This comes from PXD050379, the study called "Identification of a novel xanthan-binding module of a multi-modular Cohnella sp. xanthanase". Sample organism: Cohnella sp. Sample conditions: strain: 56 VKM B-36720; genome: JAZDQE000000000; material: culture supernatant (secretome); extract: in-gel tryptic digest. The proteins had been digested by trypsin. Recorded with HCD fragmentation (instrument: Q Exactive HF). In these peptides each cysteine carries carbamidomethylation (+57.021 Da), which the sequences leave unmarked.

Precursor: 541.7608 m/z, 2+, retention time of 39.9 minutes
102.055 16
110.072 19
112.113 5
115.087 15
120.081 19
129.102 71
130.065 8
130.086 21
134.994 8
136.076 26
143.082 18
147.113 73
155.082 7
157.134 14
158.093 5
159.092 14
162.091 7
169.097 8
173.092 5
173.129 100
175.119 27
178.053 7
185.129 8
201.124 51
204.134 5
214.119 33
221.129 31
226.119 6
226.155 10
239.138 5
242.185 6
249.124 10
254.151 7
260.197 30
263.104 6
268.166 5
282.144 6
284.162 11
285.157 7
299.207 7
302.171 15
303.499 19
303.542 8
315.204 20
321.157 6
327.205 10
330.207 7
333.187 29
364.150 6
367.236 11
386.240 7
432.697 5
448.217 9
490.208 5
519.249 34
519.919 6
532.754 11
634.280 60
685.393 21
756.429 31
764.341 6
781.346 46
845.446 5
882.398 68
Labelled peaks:
- 175.12: y1
- 333.19: y3
- 448.22: y4
- 519.25: y5
- 634.28: y6
- 781.35: y7
- 882.40: y8
- 201.12: b2
- 302.17: b3
- 158.09: y1-NH3
- 432.70: y8-H2O(2+)
- 284.16: b3-H2O
- 173.13: a2
- 532.75: precursor-H2O(2+)
- 221.13: int. TF-CO
- 249.12: int. TF
- 263.10: int. FD
- 364.15: int. TFD
- 120.08: Imm-F
ID: SLTFDADTGR
Conf.: 99%
Other contenders: none
Mods: none
Elemental formula: C45H71N13O18
Monoisotopic mass: 1081.5040 Da
Backbone bonds with an ion: 7 of 9
Protein: Uncharacterized protein DUF4163 (DFP98_14214, A0A3D9I1D2)
Location: 99-108
Observed mass: 1081.507 Da
Stretches of unproven order: S1-L2, T8-G9